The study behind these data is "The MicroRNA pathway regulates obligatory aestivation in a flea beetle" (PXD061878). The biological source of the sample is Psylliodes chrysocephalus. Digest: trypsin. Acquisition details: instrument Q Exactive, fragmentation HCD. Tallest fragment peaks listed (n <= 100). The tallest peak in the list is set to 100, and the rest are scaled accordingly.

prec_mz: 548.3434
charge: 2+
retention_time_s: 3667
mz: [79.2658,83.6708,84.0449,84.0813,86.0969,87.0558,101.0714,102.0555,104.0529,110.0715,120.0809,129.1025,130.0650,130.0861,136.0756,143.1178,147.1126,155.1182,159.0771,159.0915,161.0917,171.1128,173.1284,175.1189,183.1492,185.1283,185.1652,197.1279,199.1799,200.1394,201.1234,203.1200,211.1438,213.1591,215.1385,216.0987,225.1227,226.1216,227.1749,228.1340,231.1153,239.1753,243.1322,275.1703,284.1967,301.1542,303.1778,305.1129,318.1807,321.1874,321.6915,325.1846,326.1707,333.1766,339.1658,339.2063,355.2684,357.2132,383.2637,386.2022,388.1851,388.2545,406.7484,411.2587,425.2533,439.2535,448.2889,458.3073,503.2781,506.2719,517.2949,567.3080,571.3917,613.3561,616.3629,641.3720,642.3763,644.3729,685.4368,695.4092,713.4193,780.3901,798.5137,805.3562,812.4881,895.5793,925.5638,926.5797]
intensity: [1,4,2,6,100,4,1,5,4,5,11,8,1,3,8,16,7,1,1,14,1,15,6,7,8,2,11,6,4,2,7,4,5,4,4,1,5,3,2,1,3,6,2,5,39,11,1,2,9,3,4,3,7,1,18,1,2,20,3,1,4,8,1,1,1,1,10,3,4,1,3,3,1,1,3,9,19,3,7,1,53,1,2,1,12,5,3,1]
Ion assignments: imm. K-NH3 (84.0813), imm. L/I (86.0969), y1-H2O (129.1025), y1-NH3 (130.0861), a2 (143.1178), y1 (147.1126), b2 (171.1128), internal PL-CO (183.1492), internal IV-CO (185.1652), internal VP (197.1279), internal LI-CO (199.1799), y2-H2O (200.1394), y2-NH3 (201.1234), internal PL (211.1438), internal IV (213.1591), internal LI (227.1749), y3 (275.1703), b3 (284.1967), internal PLD (326.1707), a4 (355.2684), y7²⁺ (357.2132), b4 (383.2637), y4 (388.2545), y8²⁺ (406.7484), internal PLDL (439.2535), y5 (503.2781), y6 (616.3629), y7-H2O (695.4092), y7 (713.4193), y8 (812.4881), y9 (925.5638)
Possible sequences:
1. GLIVPLDLGAK, probability 99%
Molecular formula: C51H90N12O14
Calculated monoisotopic mass: 1094.6699 Da
Precursor mass error: +2.1 ppm
Bonds covered: 8 of 10
Source protein: D-2-hydroxyglutarate dehydrogenase, mitochondrial (PSYICH_LOCUS6930, A0A9P0GDL9)
Protein's organism: Psylliodes chrysocephalus
Order taken from the database: G1-L2, G9-A10